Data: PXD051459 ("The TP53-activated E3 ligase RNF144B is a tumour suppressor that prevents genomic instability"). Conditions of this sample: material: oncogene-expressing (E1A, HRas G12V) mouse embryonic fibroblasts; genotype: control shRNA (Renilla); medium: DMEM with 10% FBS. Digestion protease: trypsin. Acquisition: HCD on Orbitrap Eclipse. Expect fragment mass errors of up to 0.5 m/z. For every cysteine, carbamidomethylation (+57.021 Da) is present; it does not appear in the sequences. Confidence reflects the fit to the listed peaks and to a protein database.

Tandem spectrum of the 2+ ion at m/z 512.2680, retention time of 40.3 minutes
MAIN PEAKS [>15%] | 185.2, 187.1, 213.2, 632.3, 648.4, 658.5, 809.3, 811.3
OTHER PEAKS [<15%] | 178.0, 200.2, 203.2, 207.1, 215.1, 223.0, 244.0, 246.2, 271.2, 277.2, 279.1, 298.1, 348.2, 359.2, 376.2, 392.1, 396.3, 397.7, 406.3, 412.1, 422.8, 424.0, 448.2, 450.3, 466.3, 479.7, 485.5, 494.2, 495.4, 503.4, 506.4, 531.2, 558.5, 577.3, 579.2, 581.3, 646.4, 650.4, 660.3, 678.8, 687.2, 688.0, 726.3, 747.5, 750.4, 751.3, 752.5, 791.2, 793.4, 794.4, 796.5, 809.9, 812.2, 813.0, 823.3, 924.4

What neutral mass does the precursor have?
Taking the proton mass 1.00728 off the m/z and then multiplying by 2 gives 1022.521 Da.

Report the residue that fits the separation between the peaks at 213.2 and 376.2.
Observed difference: 163.0. Matching residue: tyrosine (Y). Residue mass: 163.1.

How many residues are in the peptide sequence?
Residue count: 8.

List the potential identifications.
VIYAECLR (confidence 98%)

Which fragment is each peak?
811.3 y(6)
185.2 a(2)
648.4 y(5)
213.2 b(2)
577.3 y(4)
359.2 b(3)-NH3
812.2 y(6)+i
924.4 y(7)
793.4 y(6)-H2O
448.2 y(3)
348.2 a(3)
376.2 b(3)
271.2 y(2)-NH3

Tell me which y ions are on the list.
y3, y4, y5, y6 and y7.

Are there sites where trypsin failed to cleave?
None were missed.

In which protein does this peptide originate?
Serine-protein kinase ATM (Atm, Q62388), residues 2343 to 2350.

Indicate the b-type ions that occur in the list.
b2 and b3.